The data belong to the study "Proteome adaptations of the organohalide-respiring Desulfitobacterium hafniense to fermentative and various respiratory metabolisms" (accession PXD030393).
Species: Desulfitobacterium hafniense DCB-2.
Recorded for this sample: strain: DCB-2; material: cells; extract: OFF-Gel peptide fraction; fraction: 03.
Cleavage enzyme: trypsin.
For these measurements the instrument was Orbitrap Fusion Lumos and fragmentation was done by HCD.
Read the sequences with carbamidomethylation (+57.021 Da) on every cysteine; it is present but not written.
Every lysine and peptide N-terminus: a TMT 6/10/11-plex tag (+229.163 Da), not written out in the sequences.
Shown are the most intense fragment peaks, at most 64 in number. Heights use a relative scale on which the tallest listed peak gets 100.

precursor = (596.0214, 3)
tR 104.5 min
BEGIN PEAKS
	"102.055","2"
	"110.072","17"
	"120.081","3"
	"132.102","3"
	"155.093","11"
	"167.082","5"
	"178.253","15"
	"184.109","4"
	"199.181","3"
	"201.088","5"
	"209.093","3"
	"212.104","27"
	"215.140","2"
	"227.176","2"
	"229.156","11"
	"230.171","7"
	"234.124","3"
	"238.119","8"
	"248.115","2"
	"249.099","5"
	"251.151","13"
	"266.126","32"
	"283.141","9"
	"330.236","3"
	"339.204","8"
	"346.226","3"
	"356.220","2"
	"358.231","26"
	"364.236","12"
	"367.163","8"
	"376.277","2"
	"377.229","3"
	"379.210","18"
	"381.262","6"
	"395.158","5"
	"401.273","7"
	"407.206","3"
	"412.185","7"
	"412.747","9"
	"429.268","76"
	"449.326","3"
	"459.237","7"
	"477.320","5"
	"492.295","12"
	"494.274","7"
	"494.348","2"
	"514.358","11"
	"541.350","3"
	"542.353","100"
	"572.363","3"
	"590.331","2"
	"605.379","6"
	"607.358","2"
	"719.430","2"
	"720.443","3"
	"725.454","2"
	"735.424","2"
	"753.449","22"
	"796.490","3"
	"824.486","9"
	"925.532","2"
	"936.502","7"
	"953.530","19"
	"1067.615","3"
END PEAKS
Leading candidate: QALPNAEILIHQPL
Assignment confidence: very high, 99%
Modifications: only the fixed ones; Formula: C79[13C]4H137N20[15N]O22; Calculated monoisotopic mass: 1785.0352 Da; Precursor error: +4.0 ppm; Intensity explained: 80%; Cleavages seen: 11 of 13; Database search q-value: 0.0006; From protein: ATP-dependent Clp protease proteolytic subunit 2 (clpP2, Q24S49); Neutral mass: 1785.042 Da; Specificity: one end was not made by the enzyme
Labelled peaks: b3 = 542.353, b2 = 429.268, HQ internal = 266.126, PN internal = 212.104, b1 = 358.231, b5 = 753.449, b7 = 953.530, IHQ internal = 379.210, immonium H = 110.072, IH internal = 251.151, LIH internal = 364.236, LIHQ internal = 492.295, a3 = 514.358, y2 = 229.156, PNA internal = 283.141, b6 = 824.486, y3-H2O = 339.204, intact tag = 230.171, PNAE internal = 412.185, a2 = 401.273, b7-NH3 = 936.502, y4 = 494.274, ILIH internal = 477.320, AE internal = 201.088, PN-CO internal = 184.109, y1 = 132.102, a6 = 796.490, a1 = 330.236, y6 = 720.443, IL-CO internal = 199.181, a5 = 725.454, y5 = 607.358, a7 = 925.532, IL internal = 227.176, immonium E = 102.055, EIL internal = 356.220, y5-NH3 = 590.331